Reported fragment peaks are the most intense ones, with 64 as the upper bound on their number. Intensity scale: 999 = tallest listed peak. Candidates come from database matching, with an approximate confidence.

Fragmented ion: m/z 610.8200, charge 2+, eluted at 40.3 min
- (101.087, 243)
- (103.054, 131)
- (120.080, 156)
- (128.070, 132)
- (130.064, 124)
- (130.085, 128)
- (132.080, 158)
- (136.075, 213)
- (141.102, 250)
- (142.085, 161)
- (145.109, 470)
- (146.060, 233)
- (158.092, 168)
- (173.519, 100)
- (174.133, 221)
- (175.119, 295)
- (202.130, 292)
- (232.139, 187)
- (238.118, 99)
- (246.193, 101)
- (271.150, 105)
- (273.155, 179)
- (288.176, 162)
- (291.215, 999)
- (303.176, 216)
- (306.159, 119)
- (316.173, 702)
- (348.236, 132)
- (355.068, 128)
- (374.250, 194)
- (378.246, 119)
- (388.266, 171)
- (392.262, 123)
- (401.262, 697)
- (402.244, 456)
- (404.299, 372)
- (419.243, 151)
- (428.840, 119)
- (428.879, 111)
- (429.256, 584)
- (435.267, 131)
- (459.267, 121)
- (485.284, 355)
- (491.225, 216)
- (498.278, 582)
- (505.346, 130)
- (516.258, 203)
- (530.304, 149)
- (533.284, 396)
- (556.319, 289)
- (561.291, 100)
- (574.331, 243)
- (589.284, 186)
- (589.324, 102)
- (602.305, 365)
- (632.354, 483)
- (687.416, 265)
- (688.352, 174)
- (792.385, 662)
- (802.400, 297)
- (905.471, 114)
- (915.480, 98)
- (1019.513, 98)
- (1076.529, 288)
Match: [iTRAQ4plex]-GNLC[Carbamidomethyl]VNLMR [near certain]
Monoisotopic mass: 1219.6287 Da; Cleavages seen: 8 of 8; Protein: Complement C1q subcomponent subunit B (C1QB, P02746); Residues: 178-186; Observed mass: 1219.625 Da
Assignments:
m/z 175.119: y1
m/z 306.159: y2
m/z 419.243: y3
m/z 533.284: y4
m/z 632.354: y5
m/z 792.385: y6
m/z 905.471: y7
m/z 1019.513: y8
m/z 202.130: b1
m/z 316.173: b2
m/z 429.256: b3
m/z 589.284: b4
m/z 688.352: b5
m/z 802.400: b6
m/z 915.480: b7
m/z 158.092: y1-NH3
m/z 516.258: y4-NH3
m/z 174.133: a1
m/z 288.176: a2
m/z 401.262: a3
m/z 561.291: a4
m/z 602.305: precursor-NH3 2+
m/z 145.109: cleaved tag

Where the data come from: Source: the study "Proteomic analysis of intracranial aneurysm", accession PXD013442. Sample origin: Homo sapiens. Conditions of this sample: material: brain vessel tissue; groups in itraq mix: control and three intracranial aneurysm subgroups (pooled). The proteins had been digested by trypsin. Acquisition: HCD on LTQ Orbitrap.